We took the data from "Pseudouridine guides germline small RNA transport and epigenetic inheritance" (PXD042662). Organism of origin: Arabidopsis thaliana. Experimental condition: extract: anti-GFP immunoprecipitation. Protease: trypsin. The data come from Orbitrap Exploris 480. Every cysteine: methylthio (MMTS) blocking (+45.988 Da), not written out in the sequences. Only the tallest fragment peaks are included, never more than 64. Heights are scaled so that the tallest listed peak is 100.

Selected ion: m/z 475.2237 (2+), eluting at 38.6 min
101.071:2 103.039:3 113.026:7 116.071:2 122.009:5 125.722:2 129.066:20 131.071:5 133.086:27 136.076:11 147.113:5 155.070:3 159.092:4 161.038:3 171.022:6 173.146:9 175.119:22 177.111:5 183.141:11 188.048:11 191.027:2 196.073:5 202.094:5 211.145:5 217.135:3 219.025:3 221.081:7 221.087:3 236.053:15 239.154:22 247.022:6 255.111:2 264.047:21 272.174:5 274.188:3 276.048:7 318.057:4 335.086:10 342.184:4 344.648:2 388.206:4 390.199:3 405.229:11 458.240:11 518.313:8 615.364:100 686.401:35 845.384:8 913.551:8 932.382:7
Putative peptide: NCAPIMVR
Assignment confidence: 99%
Alternative assignments: nothing close
Mods: only the fixed ones
Share of listed intensity explained: 50%
Protein match: L-ascorbate peroxidase 1, cytosolic (APX1, Q05431)
Residues: 31-38
Fragment annotation: 175.119 y_1 | 211.145 internal PI | 236.053 a_2 | 247.022 b_2-NH3 | 264.047 b_2 | 274.188 y_2 | 318.057 b_3-NH3 | 335.086 b_3 | 342.184 internal PIM | 388.206 y_3-NH3 | 405.229 y_3 | 518.313 y_4 | 615.364 y_5 | 686.401 y_6